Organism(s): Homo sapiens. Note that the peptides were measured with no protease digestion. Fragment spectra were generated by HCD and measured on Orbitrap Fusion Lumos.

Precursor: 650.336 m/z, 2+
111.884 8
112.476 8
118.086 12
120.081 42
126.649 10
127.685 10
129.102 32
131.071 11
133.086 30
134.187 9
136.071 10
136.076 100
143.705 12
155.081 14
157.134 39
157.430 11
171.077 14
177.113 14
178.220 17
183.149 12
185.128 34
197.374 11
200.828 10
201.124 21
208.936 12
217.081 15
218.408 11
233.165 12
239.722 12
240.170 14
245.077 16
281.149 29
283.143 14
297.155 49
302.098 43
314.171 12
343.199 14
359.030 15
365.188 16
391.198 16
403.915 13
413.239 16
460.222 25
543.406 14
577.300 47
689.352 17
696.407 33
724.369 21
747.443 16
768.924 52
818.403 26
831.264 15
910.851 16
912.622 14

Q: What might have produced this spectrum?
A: ALEVYFPAQYV
Conf.: 0.99

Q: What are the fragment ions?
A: y_1 (118.086), imm F (120.081), imm Y (136.076), a_2 (157.134), b_2 (185.128), y_2 (281.149), PAQ internal (297.155), b_3 (314.171), y_3-H2O (391.198), b_4 (413.239), PAQY internal (460.222), y_5 (577.300), y_6 (724.369)

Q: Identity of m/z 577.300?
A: What appears at m/z 577.300 is y_5, namely the last 5 residues (PAQYV), charge 1+.

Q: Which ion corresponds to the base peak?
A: It is imm Y at m/z 136.076: the immonium ion of tyrosine.